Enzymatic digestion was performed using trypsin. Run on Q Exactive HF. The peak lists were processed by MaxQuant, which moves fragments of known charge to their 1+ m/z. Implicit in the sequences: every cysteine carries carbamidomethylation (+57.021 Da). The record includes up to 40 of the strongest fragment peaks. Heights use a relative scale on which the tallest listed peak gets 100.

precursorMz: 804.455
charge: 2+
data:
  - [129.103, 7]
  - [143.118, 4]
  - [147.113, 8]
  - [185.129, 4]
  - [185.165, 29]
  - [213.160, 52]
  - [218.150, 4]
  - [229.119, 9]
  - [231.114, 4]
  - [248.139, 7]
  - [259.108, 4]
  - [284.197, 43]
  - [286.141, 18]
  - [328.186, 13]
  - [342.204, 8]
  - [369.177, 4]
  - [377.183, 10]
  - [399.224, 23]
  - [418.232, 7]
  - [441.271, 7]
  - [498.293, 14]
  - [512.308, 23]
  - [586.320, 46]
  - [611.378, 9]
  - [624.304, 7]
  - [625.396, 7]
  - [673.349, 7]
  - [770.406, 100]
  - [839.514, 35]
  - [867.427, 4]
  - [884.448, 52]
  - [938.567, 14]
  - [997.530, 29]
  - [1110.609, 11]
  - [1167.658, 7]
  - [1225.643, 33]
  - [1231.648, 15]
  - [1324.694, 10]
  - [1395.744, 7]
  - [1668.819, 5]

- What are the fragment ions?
  147.113 y1; 218.150 y2; 418.232 y4; 586.320 y6; 673.349 y7; 770.406 y8; 884.448 y9; 997.530 y10; 1110.609 y11; 1225.643 y12; 1395.744 y14; 213.160 b2; 284.197 b3; 498.293 b5; 611.378 b6; 129.103 y1-H2O; 867.427 y9-NH3; 185.165 a2; 185.129 internal LA; 229.119 internal DL; 286.141 internal AVD; 328.186 internal VDL; 342.204 internal DLL; 369.177 internal PAAE; 399.224 internal LAVD; 441.271 internal VDLL

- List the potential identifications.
  VLAVDLLNPSPAAEAK (very high)

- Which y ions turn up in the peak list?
  y1, y2, y4, y6, y7, y8, y9, y10, y11, y12 and y14.